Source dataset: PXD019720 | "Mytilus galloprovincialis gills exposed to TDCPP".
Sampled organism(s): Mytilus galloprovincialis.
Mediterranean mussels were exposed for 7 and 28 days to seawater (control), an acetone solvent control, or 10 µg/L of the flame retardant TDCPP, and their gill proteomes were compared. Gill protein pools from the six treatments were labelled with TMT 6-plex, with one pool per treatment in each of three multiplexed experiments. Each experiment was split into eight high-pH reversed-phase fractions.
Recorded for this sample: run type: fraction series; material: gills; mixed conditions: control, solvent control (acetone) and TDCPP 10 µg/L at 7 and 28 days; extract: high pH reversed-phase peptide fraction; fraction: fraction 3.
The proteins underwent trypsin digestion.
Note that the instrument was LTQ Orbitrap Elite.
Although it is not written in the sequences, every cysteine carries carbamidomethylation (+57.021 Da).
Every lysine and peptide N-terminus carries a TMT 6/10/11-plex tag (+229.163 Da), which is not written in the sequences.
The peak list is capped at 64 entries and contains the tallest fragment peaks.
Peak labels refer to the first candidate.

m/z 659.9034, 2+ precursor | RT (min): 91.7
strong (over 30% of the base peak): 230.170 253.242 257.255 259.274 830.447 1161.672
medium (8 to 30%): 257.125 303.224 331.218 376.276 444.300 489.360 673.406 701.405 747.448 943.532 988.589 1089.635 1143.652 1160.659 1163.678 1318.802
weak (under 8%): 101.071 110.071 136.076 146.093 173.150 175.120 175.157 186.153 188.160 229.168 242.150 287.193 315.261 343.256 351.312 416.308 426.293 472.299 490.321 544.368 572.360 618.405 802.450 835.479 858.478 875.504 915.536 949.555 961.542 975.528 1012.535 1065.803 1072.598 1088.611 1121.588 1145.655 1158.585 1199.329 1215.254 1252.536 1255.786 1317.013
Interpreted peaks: 101.071 imm(Q), 230.170 tag ion, 303.224 a1+, 331.218 b1+, 376.276 y1+, 416.308 a2+, 426.293 b2-H2O+, 444.300 b2+, 489.360 y2+, 544.368 a3+, 572.360 b3+, 618.405 y3+, 673.406 a4+, 701.405 b4+, 747.448 y4+, 802.450 a5+, 830.447 b5+, 858.478 y5-NH3+, 875.504 y5+, 915.536 a6+, 943.532 b6+, 988.589 y6+, 1318.802 parent+
Match: TLQEEIK
Confidence: fairly confident, 85%
Alternatives: nothing close
PTMs: only the fixed ones
Molecular formula: C53[13C]8H105N11[15N]2O18
Calculated monoisotopic mass: 1317.7910 Da
Cleavages seen: 6 of 6
Precursor neutral mass: 1317.792 Da